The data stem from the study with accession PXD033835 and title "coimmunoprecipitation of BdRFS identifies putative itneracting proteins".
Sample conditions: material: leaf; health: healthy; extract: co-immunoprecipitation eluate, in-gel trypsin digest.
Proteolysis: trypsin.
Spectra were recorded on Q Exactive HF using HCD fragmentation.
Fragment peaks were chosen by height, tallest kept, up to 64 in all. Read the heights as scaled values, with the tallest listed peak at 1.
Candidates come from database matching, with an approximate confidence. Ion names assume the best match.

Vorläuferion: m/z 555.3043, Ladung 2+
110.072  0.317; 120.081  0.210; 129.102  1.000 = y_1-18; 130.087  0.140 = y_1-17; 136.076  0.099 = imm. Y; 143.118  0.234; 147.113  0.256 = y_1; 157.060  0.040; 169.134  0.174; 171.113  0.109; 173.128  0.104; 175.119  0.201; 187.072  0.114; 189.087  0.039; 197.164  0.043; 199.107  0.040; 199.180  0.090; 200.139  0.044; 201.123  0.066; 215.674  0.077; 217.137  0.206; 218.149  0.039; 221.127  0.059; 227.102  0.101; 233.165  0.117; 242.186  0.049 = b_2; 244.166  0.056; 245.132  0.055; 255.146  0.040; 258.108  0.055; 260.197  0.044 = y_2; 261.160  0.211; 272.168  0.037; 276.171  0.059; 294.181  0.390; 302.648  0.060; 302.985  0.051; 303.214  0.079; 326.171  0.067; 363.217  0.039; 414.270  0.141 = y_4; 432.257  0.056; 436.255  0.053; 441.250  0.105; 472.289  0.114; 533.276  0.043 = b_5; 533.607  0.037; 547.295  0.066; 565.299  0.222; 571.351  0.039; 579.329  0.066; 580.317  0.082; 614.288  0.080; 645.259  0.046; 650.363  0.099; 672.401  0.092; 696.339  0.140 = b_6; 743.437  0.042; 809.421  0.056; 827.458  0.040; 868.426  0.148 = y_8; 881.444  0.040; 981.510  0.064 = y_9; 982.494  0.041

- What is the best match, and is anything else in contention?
    KLTCSYPGIK (99%)